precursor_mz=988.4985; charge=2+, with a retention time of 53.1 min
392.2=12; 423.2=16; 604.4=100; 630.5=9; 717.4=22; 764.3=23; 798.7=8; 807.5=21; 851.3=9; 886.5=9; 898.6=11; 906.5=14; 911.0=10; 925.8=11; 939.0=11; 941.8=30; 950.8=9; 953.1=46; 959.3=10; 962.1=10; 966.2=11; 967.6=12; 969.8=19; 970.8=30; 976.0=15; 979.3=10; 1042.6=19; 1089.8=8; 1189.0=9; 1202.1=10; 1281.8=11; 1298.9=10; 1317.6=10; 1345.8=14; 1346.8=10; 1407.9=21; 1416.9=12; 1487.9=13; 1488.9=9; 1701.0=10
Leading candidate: VSFDVEQGARGAQAANVQK as its M+1 isotope
Match confidence: 0.75
Alternatives: VSFDVEQ[+0.9840]GARGAQAANVQK (0.05)
Fragment assignments, taking the likeliest candidate:
y15++ 764.3
y10 1042.6
b13 1345.8
b15 1487.9
b14 1416.9
y13-NH3 1281.8
y18++ 939.0
precursor-H2O++ 979.3
y13 1298.9
b13 13C 1346.8
b17 1701.0
y6 630.5
y9 886.5
b15 13C 1488.9
b17++ 851.3
b10 1089.8

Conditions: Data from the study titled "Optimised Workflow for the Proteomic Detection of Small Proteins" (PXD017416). The sample was taken from Bacillus subtilis subsp. subtilis str. 168. Sample details: strain: 168 trp+; material: cells (intracellular proteins); extract: Lys-C digest; method: LTQ Orbitrap Elite, CID. Fragmentation by CID. The fragment scans are low resolution (about ±0.5 m/z).